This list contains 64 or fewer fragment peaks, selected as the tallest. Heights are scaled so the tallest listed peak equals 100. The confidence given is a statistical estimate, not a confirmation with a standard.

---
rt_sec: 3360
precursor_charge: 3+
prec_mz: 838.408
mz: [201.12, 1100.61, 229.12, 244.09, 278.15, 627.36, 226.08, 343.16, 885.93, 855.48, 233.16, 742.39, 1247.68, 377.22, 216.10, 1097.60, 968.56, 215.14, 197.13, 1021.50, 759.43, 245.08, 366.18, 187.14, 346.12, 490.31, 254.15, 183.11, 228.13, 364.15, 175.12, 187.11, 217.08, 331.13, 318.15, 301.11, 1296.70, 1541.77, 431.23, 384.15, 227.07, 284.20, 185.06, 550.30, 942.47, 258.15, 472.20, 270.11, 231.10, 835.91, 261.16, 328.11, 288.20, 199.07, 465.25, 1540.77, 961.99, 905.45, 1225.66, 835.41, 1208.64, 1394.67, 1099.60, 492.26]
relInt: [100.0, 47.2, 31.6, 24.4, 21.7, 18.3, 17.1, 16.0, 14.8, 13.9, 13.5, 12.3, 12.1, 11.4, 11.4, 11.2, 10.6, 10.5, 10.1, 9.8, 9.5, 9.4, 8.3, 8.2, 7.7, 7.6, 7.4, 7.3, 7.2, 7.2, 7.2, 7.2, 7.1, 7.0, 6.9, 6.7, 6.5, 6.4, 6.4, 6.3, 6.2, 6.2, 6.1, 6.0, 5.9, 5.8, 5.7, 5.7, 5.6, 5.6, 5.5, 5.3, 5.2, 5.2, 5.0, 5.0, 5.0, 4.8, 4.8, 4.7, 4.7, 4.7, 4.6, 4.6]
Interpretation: DLNEGTLTEDEAQELIDHLVMK
Posterior probability: 99%
Modifications: none
Elemental formula: C106H173N27O41S
Explained intensity: 69%
Bond coverage: 17 of 21
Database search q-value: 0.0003
Measured neutral mass: 2512.202 Da
Ion assignments:
| m/z | ion |
|---|---|
| 201.12 | a2 |
| 229.12 | b2 |
| 244.09 | NE internal |
| 278.15 | y2 |
| 627.36 | y5 |
| 226.08 | NE-18 internal |
| 343.16 | b3 |
| 885.93 | y15^2 |
| 855.48 | y7 |
| 742.39 | y6 |
| 377.22 | y3 |
| 216.10 | NE-28 internal |
| 1097.60 | y9 |
| 968.56 | y8 |
| 215.14 | TL internal |
| 197.13 | TL-18 internal |
| 1021.50 | y18^2 |
| 245.08 | ED internal |
| 366.18 | IDH internal |
| 187.14 | TL-28 internal |
| 346.12 | TED internal |
| 490.31 | y4 |
| 228.13 | LN internal |
| 217.08 | ED-28 internal |
| 301.11 | NEG internal |
| 1296.70 | y11 |
| 1541.77 | y13 13C |
| 227.07 | ED-18 internal |
| 942.47 | y16^2 |
| 472.20 | b4 |
| 231.10 | TE internal |
| 835.91 | y14^2 13C |
| 328.11 | TED-18 internal |
| 465.25 | DHLV internal |
| 1540.77 | y13 |
| 1225.66 | y10 |
| 835.41 | y14^2 |
| 1208.64 | y10-17 |

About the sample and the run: The proteins were cleaved with trypsin. Mass spectrometer: Q Exactive. Fragmentation method: HCD.